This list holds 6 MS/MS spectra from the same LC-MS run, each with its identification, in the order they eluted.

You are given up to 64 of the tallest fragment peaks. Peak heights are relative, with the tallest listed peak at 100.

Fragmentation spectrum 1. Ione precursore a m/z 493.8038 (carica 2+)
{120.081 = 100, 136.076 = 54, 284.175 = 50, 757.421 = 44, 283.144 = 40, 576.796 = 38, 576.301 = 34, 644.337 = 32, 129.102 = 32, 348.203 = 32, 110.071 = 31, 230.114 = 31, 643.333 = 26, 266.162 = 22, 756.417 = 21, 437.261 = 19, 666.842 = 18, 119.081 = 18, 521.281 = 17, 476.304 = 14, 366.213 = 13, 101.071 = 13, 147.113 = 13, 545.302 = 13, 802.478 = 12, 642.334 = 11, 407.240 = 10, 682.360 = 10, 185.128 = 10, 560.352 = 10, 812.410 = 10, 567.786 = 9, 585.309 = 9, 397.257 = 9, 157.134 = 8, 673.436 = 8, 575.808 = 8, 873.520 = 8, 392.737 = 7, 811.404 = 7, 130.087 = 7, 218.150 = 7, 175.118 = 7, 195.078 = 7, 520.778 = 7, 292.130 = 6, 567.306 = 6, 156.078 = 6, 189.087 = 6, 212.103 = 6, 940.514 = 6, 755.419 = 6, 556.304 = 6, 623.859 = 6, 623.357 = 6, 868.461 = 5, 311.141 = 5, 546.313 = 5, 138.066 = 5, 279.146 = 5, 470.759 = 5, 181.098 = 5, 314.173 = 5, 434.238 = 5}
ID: IAEIKERK, strong
Modifications: none; Monoisotopic mass: 985.5920 Da
Peak identities: y1-H2O = 129.10 | y1-NH3 = 130.09 | y1 = 147.11 | a2 = 157.13 | b2 = 185.13 | b3 = 314.17 | y6-H2O++ = 392.74 | y7++ = 437.26 | y4 = 560.35 | y5 = 673.44 | y6 = 802.48 | y7 = 873.52

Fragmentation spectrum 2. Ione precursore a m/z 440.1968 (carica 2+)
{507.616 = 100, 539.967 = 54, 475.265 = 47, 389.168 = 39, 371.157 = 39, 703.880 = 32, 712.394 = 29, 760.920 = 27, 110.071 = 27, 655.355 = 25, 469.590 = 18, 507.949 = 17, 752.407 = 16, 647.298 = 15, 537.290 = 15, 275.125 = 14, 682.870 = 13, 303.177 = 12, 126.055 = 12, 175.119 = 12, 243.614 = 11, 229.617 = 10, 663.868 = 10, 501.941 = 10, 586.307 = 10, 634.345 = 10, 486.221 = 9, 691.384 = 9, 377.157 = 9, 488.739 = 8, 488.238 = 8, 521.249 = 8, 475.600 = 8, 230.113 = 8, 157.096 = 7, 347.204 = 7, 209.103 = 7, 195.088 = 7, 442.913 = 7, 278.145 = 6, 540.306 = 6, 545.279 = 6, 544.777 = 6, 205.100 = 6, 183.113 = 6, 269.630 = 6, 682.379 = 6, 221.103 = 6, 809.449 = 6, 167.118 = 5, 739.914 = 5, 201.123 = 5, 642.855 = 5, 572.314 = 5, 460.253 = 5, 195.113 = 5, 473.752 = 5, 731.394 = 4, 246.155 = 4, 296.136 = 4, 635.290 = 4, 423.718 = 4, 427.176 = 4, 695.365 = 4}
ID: TMEDVER, strong
Modifications: none; Monoisotopic mass: 878.3804 Da
Peak identities: y1 = 175.12 | a2 = 205.10 | y5 = 647.30

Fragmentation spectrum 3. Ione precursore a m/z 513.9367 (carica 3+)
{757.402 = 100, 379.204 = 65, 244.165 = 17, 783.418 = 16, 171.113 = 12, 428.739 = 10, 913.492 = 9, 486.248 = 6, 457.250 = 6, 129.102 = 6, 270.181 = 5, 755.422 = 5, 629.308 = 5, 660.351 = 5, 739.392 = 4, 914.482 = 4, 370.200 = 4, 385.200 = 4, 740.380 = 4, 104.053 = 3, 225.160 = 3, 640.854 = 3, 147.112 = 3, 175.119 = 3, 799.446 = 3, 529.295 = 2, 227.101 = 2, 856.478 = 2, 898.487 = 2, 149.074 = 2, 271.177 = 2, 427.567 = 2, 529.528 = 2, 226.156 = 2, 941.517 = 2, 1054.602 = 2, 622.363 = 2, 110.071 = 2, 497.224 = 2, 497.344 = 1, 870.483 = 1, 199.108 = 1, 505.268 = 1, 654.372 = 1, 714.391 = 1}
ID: MQPELAAPVRDGQK, strong
Modifications: none; Monoisotopic mass: 1538.7875 Da
Peak identities: imm. M = 104.05 | y1-H2O = 129.10 | y1 = 147.11 | y12++ = 640.85 | y7 = 799.45 | y8 = 870.48 | y9 = 941.52 | y10 = 1054.60

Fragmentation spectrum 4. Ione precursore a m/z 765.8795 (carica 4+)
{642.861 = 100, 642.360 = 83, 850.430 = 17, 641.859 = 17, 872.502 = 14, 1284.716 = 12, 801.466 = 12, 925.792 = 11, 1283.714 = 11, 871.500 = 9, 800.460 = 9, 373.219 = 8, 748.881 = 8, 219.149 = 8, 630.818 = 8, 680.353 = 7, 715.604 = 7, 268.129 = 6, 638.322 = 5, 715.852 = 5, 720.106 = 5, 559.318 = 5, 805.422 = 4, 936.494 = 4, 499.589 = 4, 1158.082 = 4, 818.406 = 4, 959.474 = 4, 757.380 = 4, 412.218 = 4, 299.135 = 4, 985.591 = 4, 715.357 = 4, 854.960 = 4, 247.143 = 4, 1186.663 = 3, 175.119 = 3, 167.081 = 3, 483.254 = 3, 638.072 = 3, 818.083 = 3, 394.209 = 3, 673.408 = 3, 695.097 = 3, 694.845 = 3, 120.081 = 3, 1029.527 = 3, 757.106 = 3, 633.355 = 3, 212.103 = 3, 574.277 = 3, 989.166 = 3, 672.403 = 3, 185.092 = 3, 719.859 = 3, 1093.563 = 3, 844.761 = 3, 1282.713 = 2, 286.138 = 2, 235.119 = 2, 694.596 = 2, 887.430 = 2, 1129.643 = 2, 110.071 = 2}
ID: PSTPEPHEQWYVLHVLSGQENSVRDR, very strong
Modifications: none; Monoisotopic mass: 3059.4849 Da
Peak identities: imm. H = 110.07 | b2-H2O = 167.08 | y1 = 175.12 | b2 = 185.09 | b3-H2O = 268.13 | b3 = 286.14 | y13+++ = 499.59 | y10++ = 574.28 | y11++ = 630.82 | y12++ = 680.35 | y23++++ = 694.60 | y23++++ iso1 = 694.85 | y23++++ iso2 = 695.10 | y24++++ = 719.86 | y24++++ iso1 = 720.11 | y13++ = 748.88 | y14++ = 805.42 | y20+++ = 818.08 | y21+++ = 850.43 | y15++ = 854.96 | y23+++ = 925.79 | y16++ = 936.49 | y24+++ = 959.47 | y18++ = 1093.56 | y19++ = 1158.08
Likely interfering peptide: FVPGGSIAGAISVPTR [z=2] - b2 = 247.14 | y3 = 373.22 | y5 = 559.32 | y6 = 672.40 | y8 = 800.46 | y9 = 871.50 | y14 = 1282.71

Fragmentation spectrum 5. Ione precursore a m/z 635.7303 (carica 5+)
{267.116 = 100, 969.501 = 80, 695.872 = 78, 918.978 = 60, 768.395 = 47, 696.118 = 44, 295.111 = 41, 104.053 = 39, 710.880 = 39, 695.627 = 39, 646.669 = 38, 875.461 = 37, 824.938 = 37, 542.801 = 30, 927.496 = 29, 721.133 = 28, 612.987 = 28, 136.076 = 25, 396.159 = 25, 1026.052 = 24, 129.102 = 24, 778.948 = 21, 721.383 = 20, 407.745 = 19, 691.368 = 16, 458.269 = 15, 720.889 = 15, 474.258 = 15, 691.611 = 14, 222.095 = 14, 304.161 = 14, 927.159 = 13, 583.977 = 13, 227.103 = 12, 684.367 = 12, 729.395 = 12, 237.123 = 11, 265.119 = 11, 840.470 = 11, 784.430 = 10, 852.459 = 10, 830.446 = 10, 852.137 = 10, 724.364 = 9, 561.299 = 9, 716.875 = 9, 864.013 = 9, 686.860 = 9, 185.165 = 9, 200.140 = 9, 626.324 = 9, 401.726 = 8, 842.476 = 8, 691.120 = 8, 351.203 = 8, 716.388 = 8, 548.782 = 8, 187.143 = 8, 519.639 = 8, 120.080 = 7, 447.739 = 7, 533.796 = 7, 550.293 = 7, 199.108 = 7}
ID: MYTPEFKNILTSTLDGLRAEGLYKEER, very strong
Modifications: none; Monoisotopic mass: 3173.6067 Da
Peak identities: imm. M = 104.05 | imm. F = 120.08 | imm. Y = 136.08 | int. TP = 199.11 | int. PE = 227.10 | int. YT-CO = 237.12 | int. YT = 265.12 | a2 = 267.12 | b2 = 295.11 | y2 = 304.16 | b3 = 396.16 | y7++ = 447.74 | y12+++ = 474.26 | y14+++ = 550.29 | y4 = 561.30 | y15+++ = 583.98 | y16+++ = 612.99 | y17+++ = 646.67 | y18+++ = 684.37 | y12++ = 710.88 | y5 = 724.36 | int. PEFKNI = 729.40 | y13++ = 768.40 | y14++ = 824.94 | y15++ = 875.46 | y16++ = 918.98 | y24+++ = 927.16 | y24+++ iso1 = 927.50 | y17++ = 969.50 | y18++ = 1026.05

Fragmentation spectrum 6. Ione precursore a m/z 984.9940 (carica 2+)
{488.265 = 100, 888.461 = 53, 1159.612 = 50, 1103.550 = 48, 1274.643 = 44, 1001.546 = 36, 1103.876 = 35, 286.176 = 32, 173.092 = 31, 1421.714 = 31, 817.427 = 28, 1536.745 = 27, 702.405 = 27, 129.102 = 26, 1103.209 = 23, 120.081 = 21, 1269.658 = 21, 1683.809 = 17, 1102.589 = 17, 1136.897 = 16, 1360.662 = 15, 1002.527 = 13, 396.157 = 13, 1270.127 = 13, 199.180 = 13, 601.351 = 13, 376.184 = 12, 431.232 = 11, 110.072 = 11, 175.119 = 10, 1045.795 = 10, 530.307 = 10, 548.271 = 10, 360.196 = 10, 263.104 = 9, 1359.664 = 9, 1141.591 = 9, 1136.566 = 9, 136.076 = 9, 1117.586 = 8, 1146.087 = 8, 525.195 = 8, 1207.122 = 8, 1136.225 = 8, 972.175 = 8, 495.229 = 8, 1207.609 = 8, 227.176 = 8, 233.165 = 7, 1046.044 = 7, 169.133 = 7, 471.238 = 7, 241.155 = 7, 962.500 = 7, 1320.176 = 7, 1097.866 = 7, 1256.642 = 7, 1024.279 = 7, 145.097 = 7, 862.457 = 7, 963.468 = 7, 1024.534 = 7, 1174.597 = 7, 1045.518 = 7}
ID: TAIFDFDGTLADTIPLCR, strong; else TAIFDFDGTLADTLPLCR, very weak
Modifications: none; Monoisotopic mass: 1967.9663 Da
Peak identities, taking the likeliest candidate: imm. F = 120.08 | a2 = 145.10 | b2 = 173.09 | y1 = 175.12 | int. FD = 263.10 | b3 = 286.18 | int. IFD = 376.18 | y4-NH3 = 471.24 | y4 = 488.27 | int. FDFD = 525.20 | b5 = 548.27 | y5 = 601.35 | y6 = 702.41 | y7 = 817.43 | y8 = 888.46 | y9 = 1001.55 | y10 = 1102.59 | y11 = 1159.61 | y12-H2O = 1256.64 | y12 = 1274.64 | y13 = 1421.71 | y14 = 1536.75 | y15 = 1683.81

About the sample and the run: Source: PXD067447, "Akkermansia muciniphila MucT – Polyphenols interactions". Derived from Akkermansia muciniphila ATCC BAA-835. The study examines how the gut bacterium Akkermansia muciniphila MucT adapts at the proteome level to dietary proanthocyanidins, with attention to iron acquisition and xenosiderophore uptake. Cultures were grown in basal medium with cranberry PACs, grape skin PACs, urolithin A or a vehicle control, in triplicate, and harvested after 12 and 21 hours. Digestion protease: trypsin. The instrument in this experiment was Orbitrap Exploris 480; ions were fragmented by HCD.